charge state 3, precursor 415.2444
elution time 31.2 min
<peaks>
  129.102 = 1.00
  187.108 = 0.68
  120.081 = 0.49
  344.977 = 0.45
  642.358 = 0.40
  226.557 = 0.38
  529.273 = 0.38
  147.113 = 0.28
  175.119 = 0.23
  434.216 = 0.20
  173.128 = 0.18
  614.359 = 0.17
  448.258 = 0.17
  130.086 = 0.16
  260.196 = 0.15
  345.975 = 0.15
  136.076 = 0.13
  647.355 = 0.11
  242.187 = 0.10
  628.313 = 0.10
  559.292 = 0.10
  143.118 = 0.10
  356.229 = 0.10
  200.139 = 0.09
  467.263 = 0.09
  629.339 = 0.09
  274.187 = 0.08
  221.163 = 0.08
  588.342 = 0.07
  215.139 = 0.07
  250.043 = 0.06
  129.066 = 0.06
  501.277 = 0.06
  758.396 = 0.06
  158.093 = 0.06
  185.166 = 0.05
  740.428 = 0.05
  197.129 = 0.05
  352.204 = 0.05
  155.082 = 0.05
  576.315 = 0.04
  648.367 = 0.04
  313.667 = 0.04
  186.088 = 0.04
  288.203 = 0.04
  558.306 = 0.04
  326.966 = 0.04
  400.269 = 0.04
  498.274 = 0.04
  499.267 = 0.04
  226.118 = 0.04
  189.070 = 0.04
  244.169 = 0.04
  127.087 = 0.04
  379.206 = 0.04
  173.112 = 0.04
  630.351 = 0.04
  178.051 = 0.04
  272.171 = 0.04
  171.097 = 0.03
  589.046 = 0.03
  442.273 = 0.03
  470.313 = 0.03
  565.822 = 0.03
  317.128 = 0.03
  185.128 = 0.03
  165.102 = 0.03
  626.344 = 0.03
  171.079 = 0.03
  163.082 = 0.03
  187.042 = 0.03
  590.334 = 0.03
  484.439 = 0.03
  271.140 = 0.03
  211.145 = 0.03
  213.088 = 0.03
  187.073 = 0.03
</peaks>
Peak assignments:
y1 +K	147.113
y2 +L	260.196
y4 +GM	448.258
y5 +Q	576.315
y6 +A	647.355
y10(2+)	565.822
b2 +LK	242.187
b3 +N	356.229
y1-H2O	129.102
y1-NH3	130.086
y5-NH3	559.292
Best match: LKNLQAQGMLK
Estimated confidence: 99%
Alternatives: -
Chemical formula: C54H98N16O15S
Theoretical neutral mass: 1242.7118 Da
Precursor error: -0.4 ppm
Explained intensity: 26%
Cleavages seen: 8 of 10
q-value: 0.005
Protein match: Adenosylhomocysteinase (Ferpe_0375, H9UAH2)
Position in protein: 152-162
Order not shown by the fragments: L4-Q5, G8-M9

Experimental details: Sample organism: Fervidobacterium pennivorans DSM 9078. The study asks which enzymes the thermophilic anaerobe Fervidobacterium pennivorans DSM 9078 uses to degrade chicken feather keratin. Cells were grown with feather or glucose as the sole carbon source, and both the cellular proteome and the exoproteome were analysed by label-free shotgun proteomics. Experimental condition: strain: DSM 9078; genome: CP003260. Protein cleavage by trypsin. Spectra were acquired on Orbitrap Exploris 480.